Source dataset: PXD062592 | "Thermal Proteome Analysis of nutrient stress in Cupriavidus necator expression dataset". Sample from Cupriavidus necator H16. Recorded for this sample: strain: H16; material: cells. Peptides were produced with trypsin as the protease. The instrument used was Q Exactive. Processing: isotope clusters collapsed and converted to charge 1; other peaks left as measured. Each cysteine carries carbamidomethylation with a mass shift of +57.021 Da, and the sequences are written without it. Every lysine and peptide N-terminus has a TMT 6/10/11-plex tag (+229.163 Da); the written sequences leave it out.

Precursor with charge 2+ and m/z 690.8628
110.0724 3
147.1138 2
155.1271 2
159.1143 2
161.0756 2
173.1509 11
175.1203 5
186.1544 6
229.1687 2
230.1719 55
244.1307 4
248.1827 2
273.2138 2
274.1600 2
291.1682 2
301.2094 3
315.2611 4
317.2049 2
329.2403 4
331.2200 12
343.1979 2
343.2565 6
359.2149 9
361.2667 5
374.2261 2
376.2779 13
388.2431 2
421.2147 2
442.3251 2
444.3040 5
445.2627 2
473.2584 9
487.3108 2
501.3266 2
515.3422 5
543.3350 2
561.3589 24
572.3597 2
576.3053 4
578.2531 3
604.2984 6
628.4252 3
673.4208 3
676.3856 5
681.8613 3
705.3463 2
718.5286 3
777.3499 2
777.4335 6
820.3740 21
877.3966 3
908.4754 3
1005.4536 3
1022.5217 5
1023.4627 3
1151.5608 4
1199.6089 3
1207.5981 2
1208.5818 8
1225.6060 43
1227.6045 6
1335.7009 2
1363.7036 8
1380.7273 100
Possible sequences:
  ENMTDGQK (prob. 0.99)
Modifications: only the fixed ones | Formula: C51[13C]8H99N13[15N]2O20S | Theoretical neutral mass: 1379.7121 Da | Mass error: -0.7 ppm | Backbone bonds with an ion: 7 of 7 | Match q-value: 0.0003 | Stretches of unproven order: none
Assigned peaks: 230.1719 = cleaved tag; 331.2200 = a1; 359.2149 = b1; 376.2779 = y1; 445.2627 = a2; 473.2584 = b2; 487.3108 = y2-NH3; 561.3589 = y3; 576.3053 = a3; 604.2984 = b3; 676.3856 = y4; 681.8613 = precursor-H2O²⁺; 705.3463 = b4; 777.4335 = y5; 820.3740 = b5; 877.3966 = b6; 908.4754 = y6; 1005.4536 = b7; 1022.5217 = y7; 1380.7273 = precursor